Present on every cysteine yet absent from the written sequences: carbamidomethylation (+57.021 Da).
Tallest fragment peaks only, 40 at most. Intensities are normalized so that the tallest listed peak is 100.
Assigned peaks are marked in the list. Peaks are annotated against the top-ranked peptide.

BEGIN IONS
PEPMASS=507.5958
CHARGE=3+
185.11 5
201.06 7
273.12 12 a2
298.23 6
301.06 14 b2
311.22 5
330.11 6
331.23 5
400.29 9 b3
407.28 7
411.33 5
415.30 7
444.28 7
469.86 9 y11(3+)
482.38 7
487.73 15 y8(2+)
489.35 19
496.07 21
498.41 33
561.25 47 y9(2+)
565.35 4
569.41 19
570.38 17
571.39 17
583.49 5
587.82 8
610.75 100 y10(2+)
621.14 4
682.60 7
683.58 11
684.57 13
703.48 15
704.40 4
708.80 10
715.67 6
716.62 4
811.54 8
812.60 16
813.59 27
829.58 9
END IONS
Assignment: NWVFPIQTHENK[Label:13C(6)15N(2)] (leaning, 75%)

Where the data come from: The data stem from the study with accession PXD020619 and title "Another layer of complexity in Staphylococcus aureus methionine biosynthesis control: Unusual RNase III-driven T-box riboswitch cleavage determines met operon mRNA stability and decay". This sample is of Staphylococcus aureus subsp. aureus str. Newman origin. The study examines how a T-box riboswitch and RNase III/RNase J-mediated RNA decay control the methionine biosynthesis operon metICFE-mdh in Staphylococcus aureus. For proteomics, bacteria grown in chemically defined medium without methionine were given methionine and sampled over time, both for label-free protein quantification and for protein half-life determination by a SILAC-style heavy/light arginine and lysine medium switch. Experimental condition: strain: Newman; material: cells; medium: chemically defined medium without methionine; treatment: methionine addition after methionine deprivation; dose: 10 mM methionine. The digesting enzyme was trypsin. Low-resolution MS/MS; allow 0.5 m/z on fragment masses.